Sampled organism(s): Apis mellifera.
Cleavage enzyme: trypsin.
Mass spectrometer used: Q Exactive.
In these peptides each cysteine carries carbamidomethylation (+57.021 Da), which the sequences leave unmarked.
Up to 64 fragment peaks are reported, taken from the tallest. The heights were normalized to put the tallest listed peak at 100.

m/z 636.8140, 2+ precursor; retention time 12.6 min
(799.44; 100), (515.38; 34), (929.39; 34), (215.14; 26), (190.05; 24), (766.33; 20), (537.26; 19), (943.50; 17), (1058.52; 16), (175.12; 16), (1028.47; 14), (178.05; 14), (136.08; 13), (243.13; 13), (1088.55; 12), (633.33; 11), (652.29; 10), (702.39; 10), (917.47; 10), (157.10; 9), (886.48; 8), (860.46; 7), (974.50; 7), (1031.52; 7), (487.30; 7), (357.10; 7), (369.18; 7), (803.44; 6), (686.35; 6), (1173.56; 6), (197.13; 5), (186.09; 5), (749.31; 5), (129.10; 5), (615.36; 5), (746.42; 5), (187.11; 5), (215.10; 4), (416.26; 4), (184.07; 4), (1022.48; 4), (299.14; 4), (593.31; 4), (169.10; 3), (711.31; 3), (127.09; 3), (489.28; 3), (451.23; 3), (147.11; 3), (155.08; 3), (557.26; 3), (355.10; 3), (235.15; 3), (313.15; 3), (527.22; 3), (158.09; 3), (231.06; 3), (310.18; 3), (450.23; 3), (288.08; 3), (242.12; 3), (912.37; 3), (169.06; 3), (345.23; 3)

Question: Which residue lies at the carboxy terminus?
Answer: Arginine, written R.

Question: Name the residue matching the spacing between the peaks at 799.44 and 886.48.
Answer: With a residue mass of 87.03, serine (S) matches the gap of 87.04.

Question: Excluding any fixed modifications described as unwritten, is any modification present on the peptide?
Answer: No, none to report.

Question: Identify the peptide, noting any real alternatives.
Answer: {"VDDGSPSQAAGLR": "99%"}

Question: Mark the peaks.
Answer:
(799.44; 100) [y8], (515.38; 34) [unknown], (929.39; 34) [unknown], (215.14; 26) [unknown], (190.05; 24) [unknown], (766.33; 20) [unknown], (537.26; 19) [unknown], (943.50; 17) [y10], (1058.52; 16) [y11], (175.12; 16) [y1], (1028.47; 14) [unknown], (178.05; 14) [unknown], (136.08; 13) [unknown], (243.13; 13) [unknown], (1088.55; 12) [unknown], (633.33; 11) [unknown], (652.29; 10) [unknown], (702.39; 10) [y7], (917.47; 10) [unknown], (157.10; 9) [unknown], (886.48; 8) [y9], (860.46; 7) [unknown], (974.50; 7) [unknown], (1031.52; 7) [unknown], (487.30; 7) [y5], (357.10; 7) [unknown], (369.18; 7) [unknown], (803.44; 6) [unknown], (686.35; 6) [unknown], (1173.56; 6) [y12], (197.13; 5) [unknown], (186.09; 5) [unknown], (749.31; 5) [unknown], (129.10; 5) [unknown], (615.36; 5) [y6], (746.42; 5) [unknown], (187.11; 5) [a2], (215.10; 4) [b2], (416.26; 4) [y4], (184.07; 4) [unknown], (1022.48; 4) [unknown], (299.14; 4) [unknown], (593.31; 4) [unknown], (169.10; 3) [unknown], (711.31; 3) [unknown], (127.09; 3) [unknown], (489.28; 3) [unknown], (451.23; 3) [unknown], (147.11; 3) [unknown], (155.08; 3) [unknown], (557.26; 3) [unknown], (355.10; 3) [unknown], (235.15; 3) [unknown], (313.15; 3) [PSQ internal], (527.22; 3) [unknown], (158.09; 3) [y1-NH3], (231.06; 3) [unknown], (310.18; 3) [unknown], (450.23; 3) [unknown], (288.08; 3) [DDG internal], (242.12; 3) [GSP internal], (912.37; 3) [unknown], (169.06; 3) [unknown], (345.23; 3) [y3]

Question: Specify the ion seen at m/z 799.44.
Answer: The annotation at m/z 799.44 is y8, which stands for the last 8 residues (PSQAAGLR), charge 1+.